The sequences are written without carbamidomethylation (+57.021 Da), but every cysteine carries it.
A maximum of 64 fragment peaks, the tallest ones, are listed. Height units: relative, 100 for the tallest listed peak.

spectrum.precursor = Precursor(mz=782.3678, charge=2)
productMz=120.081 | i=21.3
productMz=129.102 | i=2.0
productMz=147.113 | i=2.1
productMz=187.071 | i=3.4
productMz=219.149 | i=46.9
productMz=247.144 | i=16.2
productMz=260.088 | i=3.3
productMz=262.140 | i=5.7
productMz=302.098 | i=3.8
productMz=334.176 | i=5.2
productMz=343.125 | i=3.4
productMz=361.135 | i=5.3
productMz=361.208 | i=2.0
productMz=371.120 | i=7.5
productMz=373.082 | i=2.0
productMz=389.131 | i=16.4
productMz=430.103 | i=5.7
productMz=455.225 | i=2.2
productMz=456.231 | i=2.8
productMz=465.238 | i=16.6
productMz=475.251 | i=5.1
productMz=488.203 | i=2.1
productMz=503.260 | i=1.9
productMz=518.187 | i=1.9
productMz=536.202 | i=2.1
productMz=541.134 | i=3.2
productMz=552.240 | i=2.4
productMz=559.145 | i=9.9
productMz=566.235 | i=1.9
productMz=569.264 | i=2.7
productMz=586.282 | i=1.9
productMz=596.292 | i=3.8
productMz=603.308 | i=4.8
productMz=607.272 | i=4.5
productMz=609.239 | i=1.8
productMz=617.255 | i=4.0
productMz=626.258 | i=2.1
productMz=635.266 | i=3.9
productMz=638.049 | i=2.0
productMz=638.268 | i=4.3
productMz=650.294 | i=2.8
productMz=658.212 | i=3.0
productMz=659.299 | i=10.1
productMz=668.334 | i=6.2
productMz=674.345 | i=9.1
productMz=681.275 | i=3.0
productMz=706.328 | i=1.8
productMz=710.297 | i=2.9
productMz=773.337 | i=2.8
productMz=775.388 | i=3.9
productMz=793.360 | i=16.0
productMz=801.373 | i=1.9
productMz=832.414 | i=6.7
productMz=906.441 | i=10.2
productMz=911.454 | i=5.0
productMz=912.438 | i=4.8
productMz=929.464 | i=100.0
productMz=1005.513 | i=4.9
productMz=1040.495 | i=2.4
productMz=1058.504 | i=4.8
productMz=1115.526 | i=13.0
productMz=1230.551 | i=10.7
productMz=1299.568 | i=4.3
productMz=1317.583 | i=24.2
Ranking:
1. FVSN(deam)GEPGTAQNVDK	near certain, 99%
PTMs: deamidation on N4
Elemental formula: C66H102N18O26
Calculated mass: 1562.7213 Da
Backbone bonds with an ion: 13 of 14
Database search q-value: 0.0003
Source protein: Peroxisomal biogenesis factor (KIW84_033723, A0A9D4XWM4)
Residues: 37-51
Precursor neutral mass: 1562.721 Da
Peaks accounted for: 147.113 y1, 262.140 y2, 361.208 y3, 475.251 y4, 603.308 y5, 674.345 y6, 775.388 y7, 832.414 y8, 929.464 y9, 465.238 y9++, 1058.504 y10, 1115.526 y11, 1230.551 y12, 1317.583 y13, 659.299 y13++, 247.144 b2, 334.176 b3, 635.266 b6, 129.102 y1-H2O, 586.282 y5-NH3, 911.454 y9-H2O, 912.438 y9-NH3, 456.231 y9-H2O++, 1040.495 y10-H2O, 607.272 y12-NH3++, 1299.568 y13-H2O, 650.294 y13-H2O++, 617.255 b6-H2O, 219.149 a2, 187.071 internal-GE, 260.088 internal-SN(deam)G, 302.098 internal-N(deam)GE, 389.131 internal-SN(deam)GE, 455.225 internal-PGTAQ, 569.264 internal-PGTAQN, 120.081 immonium F

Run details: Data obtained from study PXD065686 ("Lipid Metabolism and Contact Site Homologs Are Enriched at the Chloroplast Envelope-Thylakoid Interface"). Species sampled: Lathyrus oleraceus. The sample: material: chloroplast membrane fraction; extract: sucrose gradient membrane fraction, in-gel tryptic digest. Enzyme used for proteolysis: trypsin. Acquisition was done on Orbitrap Eclipse.